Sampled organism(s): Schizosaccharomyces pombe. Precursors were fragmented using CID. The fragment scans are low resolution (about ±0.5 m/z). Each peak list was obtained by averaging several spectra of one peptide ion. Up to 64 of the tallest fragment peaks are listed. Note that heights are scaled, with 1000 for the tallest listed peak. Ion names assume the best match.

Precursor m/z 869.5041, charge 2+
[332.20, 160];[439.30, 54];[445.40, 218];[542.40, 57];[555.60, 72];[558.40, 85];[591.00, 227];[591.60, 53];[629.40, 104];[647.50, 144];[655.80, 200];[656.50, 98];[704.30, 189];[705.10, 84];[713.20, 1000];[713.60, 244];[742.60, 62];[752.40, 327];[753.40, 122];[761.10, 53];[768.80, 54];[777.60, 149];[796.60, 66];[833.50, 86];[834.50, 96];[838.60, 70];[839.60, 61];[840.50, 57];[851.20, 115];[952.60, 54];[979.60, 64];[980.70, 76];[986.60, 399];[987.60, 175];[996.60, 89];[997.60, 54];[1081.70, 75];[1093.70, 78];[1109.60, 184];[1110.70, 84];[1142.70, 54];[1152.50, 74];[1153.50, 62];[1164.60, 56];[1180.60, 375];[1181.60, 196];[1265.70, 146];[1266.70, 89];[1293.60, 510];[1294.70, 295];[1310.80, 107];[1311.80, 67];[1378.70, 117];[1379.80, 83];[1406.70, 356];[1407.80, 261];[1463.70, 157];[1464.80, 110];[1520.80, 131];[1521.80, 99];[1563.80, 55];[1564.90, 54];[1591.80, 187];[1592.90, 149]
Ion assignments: 332.20 y4, 445.40 y5 or y9++, 558.40 y6, 591.00 b11++, 629.40 y7, 655.80 y13++, 713.20 y14++, 742.60 y8, 752.40 b7, 753.40 b7 isotope, 761.10 b15++, 777.60 y15++, 796.60 b16++, 979.60 b9-NH3, 986.60 y10, 987.60 y10 isotope, 996.60 b9, 997.60 b9 isotope, 1081.70 a10, 1109.60 b10, 1110.70 b10 isotope, 1142.70 y11, 1180.60 b11, 1181.60 b11 isotope, 1265.70 a12, 1293.60 b12, 1294.70 b12 isotope, 1310.80 y13, 1311.80 y13 isotope, 1406.70 b13, 1407.80 b13 isotope, 1463.70 b14, 1464.80 b14 isotope, 1520.80 b15, 1521.80 b15 isotope, 1563.80 a16, 1591.80 b16, 1592.90 b16 isotope
Candidate: ALENPARPFLAILGGAK (99%)
Molecular formula: C80H132N22O21
Theoretical neutral mass: 1736.9937 Da
Matched intensity: 76%
Cleavages seen: 13 of 16
Protein's organism: Schizosaccharomyces pombe
Order not shown by the fragments: A1-L2, P5-A6, P8-F9